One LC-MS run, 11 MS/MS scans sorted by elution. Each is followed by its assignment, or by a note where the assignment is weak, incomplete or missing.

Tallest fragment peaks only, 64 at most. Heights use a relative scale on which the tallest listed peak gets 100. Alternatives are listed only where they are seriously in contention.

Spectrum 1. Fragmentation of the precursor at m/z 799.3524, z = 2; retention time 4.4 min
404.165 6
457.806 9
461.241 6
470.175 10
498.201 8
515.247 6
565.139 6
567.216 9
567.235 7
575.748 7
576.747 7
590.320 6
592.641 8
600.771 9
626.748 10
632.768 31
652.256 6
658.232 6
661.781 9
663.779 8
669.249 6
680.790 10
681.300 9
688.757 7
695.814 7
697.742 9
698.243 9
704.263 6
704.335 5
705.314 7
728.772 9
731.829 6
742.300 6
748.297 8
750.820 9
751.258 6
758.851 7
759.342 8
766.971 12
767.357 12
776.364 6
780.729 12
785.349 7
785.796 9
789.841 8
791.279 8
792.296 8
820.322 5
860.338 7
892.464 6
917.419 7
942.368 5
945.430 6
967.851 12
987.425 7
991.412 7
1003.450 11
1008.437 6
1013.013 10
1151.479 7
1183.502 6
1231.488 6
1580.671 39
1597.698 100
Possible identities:
- YGINM(ox)NNANENEAK (prob. 90%)
Modifications: oxidation on M5
Share of listed intensity explained: 33%
Order taken from the database: Y1-I3, N6-A8, N11-K14
Fragment ions:
| m/z | ion |
|---|---|
| 1597.698 | prec |
| 632.768 | y11(2+) |
| 767.357 | prec-64(2+) |
| 1003.450 | y9 |
| 680.790 | y12-17(2+) |
| 600.771 | y11-64(2+) |
| 567.235 | y10-17(2+) |
| 575.748 | y10(2+) |
| 991.412 | b9-17 |
| 461.241 | y4 |
| 1008.437 | b9 |
| 704.335 | y6 |

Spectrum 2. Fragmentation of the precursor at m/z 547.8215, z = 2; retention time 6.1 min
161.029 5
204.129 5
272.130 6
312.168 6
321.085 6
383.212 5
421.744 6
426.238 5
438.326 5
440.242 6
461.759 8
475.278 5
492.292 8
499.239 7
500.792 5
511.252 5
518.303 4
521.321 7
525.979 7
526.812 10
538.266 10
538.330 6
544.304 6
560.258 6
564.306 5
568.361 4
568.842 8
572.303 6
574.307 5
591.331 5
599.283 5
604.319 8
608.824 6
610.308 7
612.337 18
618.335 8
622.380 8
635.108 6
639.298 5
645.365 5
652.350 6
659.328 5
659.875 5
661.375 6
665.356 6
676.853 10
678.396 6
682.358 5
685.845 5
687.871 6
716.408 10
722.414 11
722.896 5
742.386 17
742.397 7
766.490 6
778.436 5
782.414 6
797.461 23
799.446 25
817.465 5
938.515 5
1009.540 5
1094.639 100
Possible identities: not identified

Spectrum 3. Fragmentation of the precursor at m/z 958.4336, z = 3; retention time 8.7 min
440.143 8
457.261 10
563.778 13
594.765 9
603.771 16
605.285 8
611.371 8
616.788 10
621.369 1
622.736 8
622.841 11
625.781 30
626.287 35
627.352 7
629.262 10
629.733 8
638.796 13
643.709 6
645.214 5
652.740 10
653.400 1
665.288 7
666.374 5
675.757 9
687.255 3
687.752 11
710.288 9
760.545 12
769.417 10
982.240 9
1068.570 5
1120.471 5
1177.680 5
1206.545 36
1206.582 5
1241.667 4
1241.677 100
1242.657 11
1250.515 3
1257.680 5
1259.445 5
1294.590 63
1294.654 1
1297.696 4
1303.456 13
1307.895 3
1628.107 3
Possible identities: no peptide assigned

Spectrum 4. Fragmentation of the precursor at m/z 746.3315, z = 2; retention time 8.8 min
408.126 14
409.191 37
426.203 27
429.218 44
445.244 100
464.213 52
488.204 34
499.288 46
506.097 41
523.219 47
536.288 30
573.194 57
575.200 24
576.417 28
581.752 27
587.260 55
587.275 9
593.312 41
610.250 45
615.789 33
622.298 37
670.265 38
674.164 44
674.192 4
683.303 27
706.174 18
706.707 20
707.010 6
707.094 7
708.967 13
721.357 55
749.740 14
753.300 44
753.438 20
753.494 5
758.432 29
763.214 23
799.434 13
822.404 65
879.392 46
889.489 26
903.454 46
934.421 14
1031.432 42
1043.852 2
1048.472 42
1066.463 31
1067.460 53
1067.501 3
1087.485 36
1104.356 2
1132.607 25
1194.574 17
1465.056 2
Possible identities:
- (pyro)-QNSIDETEFPNSK (prob. 90%)
Modifications: cyclisation to pyroglutamate on the N-terminus
Share of listed intensity explained: 28%
Order taken from the database: Q1-I4, D5-E6, E8-F9, P10-K13
Fragment ions:
| m/z | ion |
|---|---|
| 445.244 | y4 |
| 822.404 | y7 |
| 721.357 | y6 |
| 523.219 | b5-18 |
| 753.300 | b7-18 |
| 1048.472 | y9-18 |
| 670.265 | b6 |
| 1066.463 | y9 |
| 426.203 | b4 |
| 934.421 | y8-17 |

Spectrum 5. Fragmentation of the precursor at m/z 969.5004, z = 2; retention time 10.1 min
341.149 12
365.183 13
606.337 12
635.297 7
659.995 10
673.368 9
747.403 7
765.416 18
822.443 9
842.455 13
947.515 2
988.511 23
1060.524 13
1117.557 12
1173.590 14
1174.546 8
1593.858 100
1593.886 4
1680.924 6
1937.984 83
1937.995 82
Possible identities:
- EQSPPLIGQQSTVSDVPR (prob. 90%)
Modifications: none
Share of listed intensity explained: 58%
Order taken from the database: E1-Q2, P4-I7, Q10-R18
Fragment ions:
| m/z | ion |
|---|---|
| 1593.858 | y15 |
| 1937.995 | prec |
| 988.511 | y9 |
| 765.416 | b7 |
| 1173.590 | y11 |
| 822.443 | b8 |
| 635.297 | b6-17 |
| 747.403 | b7-18 |
| 1680.924 | y16 |

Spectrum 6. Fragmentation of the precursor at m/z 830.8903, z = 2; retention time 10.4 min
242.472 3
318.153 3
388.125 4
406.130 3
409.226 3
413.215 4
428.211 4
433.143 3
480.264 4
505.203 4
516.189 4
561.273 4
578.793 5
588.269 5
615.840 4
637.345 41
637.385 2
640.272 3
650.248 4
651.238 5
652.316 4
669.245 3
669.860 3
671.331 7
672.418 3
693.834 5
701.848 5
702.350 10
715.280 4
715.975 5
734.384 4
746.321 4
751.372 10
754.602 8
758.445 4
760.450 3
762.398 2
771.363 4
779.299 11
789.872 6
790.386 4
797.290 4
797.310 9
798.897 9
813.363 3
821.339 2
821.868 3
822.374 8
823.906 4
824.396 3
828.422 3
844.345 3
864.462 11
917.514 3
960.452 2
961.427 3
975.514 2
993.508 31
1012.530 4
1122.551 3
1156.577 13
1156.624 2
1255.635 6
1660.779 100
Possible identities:
- EEM(ox)VYELNPLDHR (prob. 99%)
Modifications: oxidation on M3
Share of listed intensity explained: 59%
Order taken from the database: P9-R13
Fragment ions:
| m/z | ion |
|---|---|
| 1660.779 | prec |
| 637.345 | y5 |
| 993.508 | y8 |
| 1156.577 | y9 |
| 779.299 | b6-18 |
| 864.462 | y7 |
| 751.372 | y6 |
| 797.310 | b6 |
| 822.374 | prec-17(2+) |
| 1255.635 | y10 |
| 578.793 | y9(2+) |
| 701.848 | y11(2+) |
| 650.248 | b5-18 |
| 388.125 | b3-18 |
| 505.203 | b4 |
| 821.868 | prec-18(2+) |
| 406.130 | b3 |
| 975.514 | y8-18 |

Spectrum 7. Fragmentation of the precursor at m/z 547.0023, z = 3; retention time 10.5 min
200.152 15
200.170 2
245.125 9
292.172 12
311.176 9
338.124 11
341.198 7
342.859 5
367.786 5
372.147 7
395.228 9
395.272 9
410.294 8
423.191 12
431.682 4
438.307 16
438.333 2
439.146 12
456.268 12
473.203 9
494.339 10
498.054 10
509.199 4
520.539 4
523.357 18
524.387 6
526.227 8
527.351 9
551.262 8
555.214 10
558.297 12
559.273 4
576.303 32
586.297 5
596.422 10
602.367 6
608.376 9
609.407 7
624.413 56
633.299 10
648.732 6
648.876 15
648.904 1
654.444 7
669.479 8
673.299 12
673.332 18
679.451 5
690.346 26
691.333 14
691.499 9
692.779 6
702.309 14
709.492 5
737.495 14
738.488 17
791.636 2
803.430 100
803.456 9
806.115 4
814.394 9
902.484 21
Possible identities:
- ITKPALLVLNQETAK (prob. 90%)
Modifications: none
Share of listed intensity explained: 38%
Order taken from the database: I1-K3, P4-L6, Q11-K15
Fragment ions:
| m/z | ion |
|---|---|
| 803.430 | y7 |
| 624.413 | b6 |
| 576.303 | y5 |
| 690.346 | y6 |
| 648.876 | y12(2+) |
| 737.495 | b7 |
| 558.297 | y5-18 |
| 494.339 | internal-PALLV |
| 473.203 | internal-NQET |
| 559.273 | y5-17 |

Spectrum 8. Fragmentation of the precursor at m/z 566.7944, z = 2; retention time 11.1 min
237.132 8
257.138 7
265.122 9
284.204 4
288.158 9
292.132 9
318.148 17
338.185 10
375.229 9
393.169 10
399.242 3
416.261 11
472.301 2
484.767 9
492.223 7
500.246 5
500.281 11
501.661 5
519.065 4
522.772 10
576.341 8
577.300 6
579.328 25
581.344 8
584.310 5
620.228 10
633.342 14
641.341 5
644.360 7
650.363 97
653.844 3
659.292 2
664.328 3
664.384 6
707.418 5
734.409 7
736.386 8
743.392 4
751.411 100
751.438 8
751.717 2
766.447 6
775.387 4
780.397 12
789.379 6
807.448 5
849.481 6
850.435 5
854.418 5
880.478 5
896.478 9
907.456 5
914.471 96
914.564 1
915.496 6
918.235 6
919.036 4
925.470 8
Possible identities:
- AFYTAYLQR (prob. 99%)
Modifications: none
Share of listed intensity explained: 52%
Order taken from the database: A1-F2, L7-R9
Fragment ions:
| m/z | ion |
|---|---|
| 751.411 | y6 |
| 650.363 | y5 |
| 914.471 | y7 |
| 579.328 | y4 |
| 633.342 | y5-17 |
| 416.261 | y3 |
| 896.478 | y7-18 |
| 399.242 | y3-17 |

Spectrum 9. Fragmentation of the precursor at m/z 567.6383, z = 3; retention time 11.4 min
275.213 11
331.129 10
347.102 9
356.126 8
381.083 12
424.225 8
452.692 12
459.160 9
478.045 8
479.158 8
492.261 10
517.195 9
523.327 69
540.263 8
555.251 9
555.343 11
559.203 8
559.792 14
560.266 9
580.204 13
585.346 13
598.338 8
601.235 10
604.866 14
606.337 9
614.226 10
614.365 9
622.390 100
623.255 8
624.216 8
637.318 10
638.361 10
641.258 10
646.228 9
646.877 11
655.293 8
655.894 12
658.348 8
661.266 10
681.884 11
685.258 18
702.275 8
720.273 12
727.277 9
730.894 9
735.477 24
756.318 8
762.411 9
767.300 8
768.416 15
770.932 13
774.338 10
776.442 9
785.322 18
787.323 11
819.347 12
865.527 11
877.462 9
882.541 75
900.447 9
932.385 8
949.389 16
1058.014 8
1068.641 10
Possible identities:
- GSDNTTGSVFIVTFKK (prob. 90%)
Modifications: none
Share of listed intensity explained: 39%
Order taken from the database: G1-G7, T13-K16
Fragment ions:
| m/z | ion |
|---|---|
| 622.390 | y5 |
| 882.541 | y7 |
| 523.327 | y4 |
| 735.477 | y6 |
| 949.389 | b10-17 |
| 819.347 | b9 |
| 720.273 | b8 |
| 865.527 | y7-17 |
| 1068.641 | y9 |
| 702.275 | b8-18 |
| 559.203 | b6-17 |

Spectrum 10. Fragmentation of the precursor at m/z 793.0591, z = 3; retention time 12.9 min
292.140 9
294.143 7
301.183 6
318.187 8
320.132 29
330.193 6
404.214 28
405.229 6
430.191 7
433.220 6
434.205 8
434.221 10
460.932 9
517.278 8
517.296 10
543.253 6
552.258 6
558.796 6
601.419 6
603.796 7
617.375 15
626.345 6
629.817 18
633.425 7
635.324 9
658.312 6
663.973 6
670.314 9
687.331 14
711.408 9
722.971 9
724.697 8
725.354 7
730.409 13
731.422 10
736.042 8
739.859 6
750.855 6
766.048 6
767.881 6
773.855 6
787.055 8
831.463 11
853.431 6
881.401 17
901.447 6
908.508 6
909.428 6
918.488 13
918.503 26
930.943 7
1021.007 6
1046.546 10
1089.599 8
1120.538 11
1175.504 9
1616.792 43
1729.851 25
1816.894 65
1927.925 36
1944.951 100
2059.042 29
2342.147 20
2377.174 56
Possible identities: none found

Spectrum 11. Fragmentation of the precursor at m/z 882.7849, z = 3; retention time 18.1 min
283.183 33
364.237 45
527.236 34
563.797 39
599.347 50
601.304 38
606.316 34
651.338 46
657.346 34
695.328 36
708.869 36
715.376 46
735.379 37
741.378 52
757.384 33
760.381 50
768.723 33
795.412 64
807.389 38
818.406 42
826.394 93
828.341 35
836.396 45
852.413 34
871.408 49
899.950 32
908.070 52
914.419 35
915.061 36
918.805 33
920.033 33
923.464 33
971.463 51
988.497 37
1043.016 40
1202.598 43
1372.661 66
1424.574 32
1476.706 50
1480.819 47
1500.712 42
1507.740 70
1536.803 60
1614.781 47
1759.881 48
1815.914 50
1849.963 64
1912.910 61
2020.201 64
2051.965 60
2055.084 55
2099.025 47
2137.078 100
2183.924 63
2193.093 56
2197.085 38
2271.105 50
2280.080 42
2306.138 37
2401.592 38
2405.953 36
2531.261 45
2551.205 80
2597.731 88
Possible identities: unidentified

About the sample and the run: Cleavage enzyme: trypsin.